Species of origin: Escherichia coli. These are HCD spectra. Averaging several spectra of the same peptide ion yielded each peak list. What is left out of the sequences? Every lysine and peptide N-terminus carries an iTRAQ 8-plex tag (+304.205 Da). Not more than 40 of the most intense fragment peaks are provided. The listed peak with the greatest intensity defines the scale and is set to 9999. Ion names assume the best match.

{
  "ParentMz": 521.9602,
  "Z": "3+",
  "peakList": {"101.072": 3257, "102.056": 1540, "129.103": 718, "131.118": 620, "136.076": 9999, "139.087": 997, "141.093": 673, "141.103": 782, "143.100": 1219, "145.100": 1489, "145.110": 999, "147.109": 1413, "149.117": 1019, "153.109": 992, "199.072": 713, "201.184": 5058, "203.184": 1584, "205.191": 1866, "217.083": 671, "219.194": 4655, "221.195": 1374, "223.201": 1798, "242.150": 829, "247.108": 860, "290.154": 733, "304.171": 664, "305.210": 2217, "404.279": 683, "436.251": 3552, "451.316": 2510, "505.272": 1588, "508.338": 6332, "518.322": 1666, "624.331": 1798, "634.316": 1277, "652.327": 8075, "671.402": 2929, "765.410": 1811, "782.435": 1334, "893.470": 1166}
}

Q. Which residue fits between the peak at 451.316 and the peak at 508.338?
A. The observed gap, 57.022, agrees with the residue mass of glycine (G), 57.021.

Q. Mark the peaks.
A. y1 +K at 451.32, y2 +G at 508.34, y3 +Y at 671.40, b1 +M at 436.25, b3 +SE at 652.33, b4 +L at 765.41, b5 +Q at 893.47, y4-NH3 at 782.44, b2-H2O at 505.27, b3-H2O at 634.32, a3 at 624.33, internal SE-H2O at 199.07, internal SE at 217.08, internal LQ at 242.15, imm(Q) at 101.07, imm(E) at 102.06, imm(Y) at 136.08, tag ion at 305.21

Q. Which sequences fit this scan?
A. MSELQYGK [near certain]

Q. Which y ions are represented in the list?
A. y1, y2 and y3.

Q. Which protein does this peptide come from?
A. Chaperone protein ClpB (clpB, P63284), residues 498 to 505.